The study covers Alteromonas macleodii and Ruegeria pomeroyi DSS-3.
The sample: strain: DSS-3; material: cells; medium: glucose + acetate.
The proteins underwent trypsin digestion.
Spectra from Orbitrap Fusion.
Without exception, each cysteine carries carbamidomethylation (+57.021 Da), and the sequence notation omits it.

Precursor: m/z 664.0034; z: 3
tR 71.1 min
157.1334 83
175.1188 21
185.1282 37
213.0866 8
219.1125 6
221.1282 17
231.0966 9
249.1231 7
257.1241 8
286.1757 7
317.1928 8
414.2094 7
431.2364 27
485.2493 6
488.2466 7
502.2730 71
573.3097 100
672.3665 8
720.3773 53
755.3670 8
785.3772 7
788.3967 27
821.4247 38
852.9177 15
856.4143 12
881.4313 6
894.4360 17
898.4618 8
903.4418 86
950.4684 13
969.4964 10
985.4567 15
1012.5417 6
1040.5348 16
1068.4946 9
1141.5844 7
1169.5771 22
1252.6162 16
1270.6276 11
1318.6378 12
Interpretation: ALTETRPEAAETFAANAAR [99%]
PTMs: none
Theoretical neutral mass: 1988.9916 Da
Matched intensity: 94%
Backbone bonds with an ion: 14 of 18
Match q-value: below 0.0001
Protein match: Manganese ABC transporter, periplasmic protein (sitA, Q5LN46)
Location: 145-163
Precursor neutral mass: 1988.988 Da
What each peak is: {"157.1334": "a2", "175.1188": "y1", "185.1282": "b2", "213.0866": "internal-TE-18", "219.1125": "internal-FA", "221.1282": "internal-TF-28", "231.0966": "internal-TE", "249.1231": "internal-TF", "257.1241": "internal-AAN", "286.1757": "b3", "317.1928": "y3", "414.2094": "y4-17", "431.2364": "y4", "485.2493": "b9^2", "488.2466": "internal-TETR", "502.2730": "y5", "573.3097": "y6", "672.3665": "b6", "720.3773": "y7", "788.3967": "y15^2", "821.4247": "y8", "852.9177": "y16^2", "881.4313": "b8-17", "894.4360": "y17-18^2", "898.4618": "b8", "903.4418": "y17^2", "950.4684": "y9", "969.4964": "b9", "1012.5417": "a10", "1040.5348": "b10", "1141.5844": "a11", "1169.5771": "b11", "1252.6162": "b12-18", "1270.6276": "b12", "1318.6378": "y13"}